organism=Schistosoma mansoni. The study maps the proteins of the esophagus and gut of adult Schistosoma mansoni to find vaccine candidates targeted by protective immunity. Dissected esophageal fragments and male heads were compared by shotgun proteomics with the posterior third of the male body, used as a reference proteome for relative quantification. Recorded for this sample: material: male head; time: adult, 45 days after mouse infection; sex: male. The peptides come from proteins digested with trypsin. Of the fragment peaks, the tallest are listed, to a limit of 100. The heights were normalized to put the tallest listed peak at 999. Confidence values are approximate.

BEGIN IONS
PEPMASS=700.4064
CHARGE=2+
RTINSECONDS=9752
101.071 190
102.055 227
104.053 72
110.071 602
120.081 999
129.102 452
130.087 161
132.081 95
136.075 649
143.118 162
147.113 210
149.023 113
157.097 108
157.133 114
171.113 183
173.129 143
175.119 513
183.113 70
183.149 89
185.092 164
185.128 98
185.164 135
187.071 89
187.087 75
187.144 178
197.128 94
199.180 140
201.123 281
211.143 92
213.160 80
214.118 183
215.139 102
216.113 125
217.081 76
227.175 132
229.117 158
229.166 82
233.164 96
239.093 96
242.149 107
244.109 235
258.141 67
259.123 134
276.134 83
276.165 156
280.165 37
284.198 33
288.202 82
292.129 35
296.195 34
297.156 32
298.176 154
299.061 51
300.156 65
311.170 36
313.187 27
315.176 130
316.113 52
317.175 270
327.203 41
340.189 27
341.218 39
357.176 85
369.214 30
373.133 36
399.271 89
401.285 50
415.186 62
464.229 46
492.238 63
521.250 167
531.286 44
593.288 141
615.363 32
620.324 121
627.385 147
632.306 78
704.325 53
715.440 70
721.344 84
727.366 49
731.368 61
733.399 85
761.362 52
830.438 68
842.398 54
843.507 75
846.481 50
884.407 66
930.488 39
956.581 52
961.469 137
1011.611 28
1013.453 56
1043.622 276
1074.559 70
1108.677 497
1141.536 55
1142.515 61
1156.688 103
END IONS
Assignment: GWLSLQNVTLLR
Reliability: very likely
Theoretical neutral mass: 1398.7983 Da; Error: -0.1 ppm; Intensity explained: 14%; Backbone bonds with an ion: 8 of 11; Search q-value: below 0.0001; Observed mass: 1398.798 Da; Order not fixed by the main ion series: G1-W2, N7-T9
Peak assignments: 101.071 (Q immonium), 175.119 (y1), 216.113 (a2), 244.109 (b2), 288.202 (y2), 401.285 (y3), 715.440 (y6), 843.507 (y7), 956.581 (y8), 1043.622 (y9), 1156.688 (y10)
Looks chimeric with: FQIQDIIVEEYQTSETR (3+), giving 276.134 (b2), 276.165 (y2), 492.238 (y4), 593.288 (y5), 632.306 (b5), 721.344 (y6), 884.407 (y7), 1013.453 (y8)